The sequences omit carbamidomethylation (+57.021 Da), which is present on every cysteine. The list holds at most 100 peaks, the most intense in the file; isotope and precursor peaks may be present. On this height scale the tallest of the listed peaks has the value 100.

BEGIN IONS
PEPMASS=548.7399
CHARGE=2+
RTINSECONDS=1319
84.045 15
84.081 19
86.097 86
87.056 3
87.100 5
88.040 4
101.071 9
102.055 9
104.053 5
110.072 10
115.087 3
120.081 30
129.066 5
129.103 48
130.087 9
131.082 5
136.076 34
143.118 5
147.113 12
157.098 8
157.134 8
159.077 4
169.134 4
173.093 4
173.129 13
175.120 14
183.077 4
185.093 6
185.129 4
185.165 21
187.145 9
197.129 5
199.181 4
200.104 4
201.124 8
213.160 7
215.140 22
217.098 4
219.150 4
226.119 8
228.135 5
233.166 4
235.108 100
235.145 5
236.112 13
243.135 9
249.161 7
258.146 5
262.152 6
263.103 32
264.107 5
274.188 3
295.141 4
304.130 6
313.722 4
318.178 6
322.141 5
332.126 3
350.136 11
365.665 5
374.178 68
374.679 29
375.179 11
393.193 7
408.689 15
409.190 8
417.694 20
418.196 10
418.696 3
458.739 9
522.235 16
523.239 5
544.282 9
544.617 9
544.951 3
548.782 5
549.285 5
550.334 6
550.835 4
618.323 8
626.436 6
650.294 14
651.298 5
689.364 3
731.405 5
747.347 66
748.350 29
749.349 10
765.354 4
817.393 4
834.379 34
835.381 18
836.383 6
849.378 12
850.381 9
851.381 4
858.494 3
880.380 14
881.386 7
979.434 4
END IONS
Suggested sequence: DFSPQEMSR, probability 99%
PTMs: none
Elemental formula: C45H69N13O17S
Calculated monoisotopic mass: 1095.4655 Da
Backbone bonds with an ion: 7 of 8
Stretches of unproven order: D1-F2
Interpreted peaks: 84.045 [immonium E-18]; 88.040 [a1]; 101.071 [immonium Q]; 102.055 [immonium E]; 104.053 [immonium M]; 120.081 [immonium F]; 157.098 [int. SP-28]; 175.120 [y1]; 185.093 [int. SP]; 226.119 [int. PQ]; 235.108 [a2]; 236.112 [a2 iso1]; 262.152 [y2]; 263.103 [b2]; 264.107 [b2 iso1]; 322.141 [a3]; 332.126 [b3-18]; 350.136 [b3]; 365.665 [y6-17^2+]; 374.178 [y6^2+]; 374.679 [y6^2+ iso1]; 375.179 [y6^2+ iso2]; 393.193 [y3]; 408.689 [y7-18^2+]; 409.190 [y7-18^2+ iso1]; 417.694 [y7^2+]; 418.196 [y7^2+ iso1]; 418.696 [y7^2+ iso2]; 522.235 [y4]; 523.239 [y4 iso1]; 650.294 [y5]; 651.298 [y5 iso1]; 747.347 [y6]; 748.350 [y6 iso1]; 749.349 [y6 iso2]; 834.379 [y7]; 835.381 [y7 iso1]; 836.383 [y7 iso2]

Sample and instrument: Protein cleavage by trypsin. Mass spectrometer: Orbitrap Fusion Lumos. Fragmentation method: HCD.